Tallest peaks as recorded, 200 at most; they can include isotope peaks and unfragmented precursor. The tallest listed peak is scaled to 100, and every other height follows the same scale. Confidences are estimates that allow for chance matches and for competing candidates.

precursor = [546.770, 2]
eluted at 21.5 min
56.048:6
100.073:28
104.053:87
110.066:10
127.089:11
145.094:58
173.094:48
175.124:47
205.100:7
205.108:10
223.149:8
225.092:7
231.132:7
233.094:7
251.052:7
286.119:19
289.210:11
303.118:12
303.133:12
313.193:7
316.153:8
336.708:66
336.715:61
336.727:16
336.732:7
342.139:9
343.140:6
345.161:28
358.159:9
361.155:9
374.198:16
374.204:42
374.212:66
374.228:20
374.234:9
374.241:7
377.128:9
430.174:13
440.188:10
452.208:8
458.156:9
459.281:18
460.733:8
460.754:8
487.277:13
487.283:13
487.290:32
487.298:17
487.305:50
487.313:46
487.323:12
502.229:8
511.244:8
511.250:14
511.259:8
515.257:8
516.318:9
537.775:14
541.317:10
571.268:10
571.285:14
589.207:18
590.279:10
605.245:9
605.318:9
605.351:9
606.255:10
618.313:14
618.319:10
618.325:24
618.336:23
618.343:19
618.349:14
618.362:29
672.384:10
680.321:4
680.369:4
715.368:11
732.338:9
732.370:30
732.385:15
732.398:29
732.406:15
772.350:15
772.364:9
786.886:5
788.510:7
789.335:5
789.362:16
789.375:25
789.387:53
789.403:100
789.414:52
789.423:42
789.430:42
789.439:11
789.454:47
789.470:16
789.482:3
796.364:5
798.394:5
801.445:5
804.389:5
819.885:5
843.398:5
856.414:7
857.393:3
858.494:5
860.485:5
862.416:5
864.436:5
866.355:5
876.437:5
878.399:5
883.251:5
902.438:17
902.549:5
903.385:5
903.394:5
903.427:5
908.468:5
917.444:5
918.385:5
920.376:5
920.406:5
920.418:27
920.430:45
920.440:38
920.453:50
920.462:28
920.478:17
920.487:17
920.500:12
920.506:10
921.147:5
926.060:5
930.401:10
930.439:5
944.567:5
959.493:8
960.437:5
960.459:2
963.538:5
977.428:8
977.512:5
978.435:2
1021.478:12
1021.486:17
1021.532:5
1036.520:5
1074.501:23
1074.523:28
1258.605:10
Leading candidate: ATMGNMIAQR
P(correct): 0.99
Formula: C43H77N15O14S2
Theoretical neutral mass: 1091.5216 Da
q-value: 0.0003
Species: Streptomyces globisporus
Annotation: 104.05: immonium M, 173.09: b2, 286.12: b3-18, 361.16: b4, 374.21: y3, 452.21: y8-17^2+, 460.73: y8^2+, 487.30: y4, 511.25: y9^2+, 589.21: b6-17, 618.34: y5, 715.37: y6-17, 732.39: y6, 772.35: b8-18, 772.36: y7-17, 789.40: y7, 903.43: y8-17, 920.44: y8, 1021.49: y9

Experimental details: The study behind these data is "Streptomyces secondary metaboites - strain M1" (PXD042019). Source organism: Streptomyces globisporus. Recorded for this sample: strain: M1 (rhizosphere isolate); material: mycelium (intracellular proteins); time: 3 days; extract: tryptic/Lys-C peptides of TCA-precipitated protein. Digestion protease: trypsin. MS instrument: TripleTOF 5600.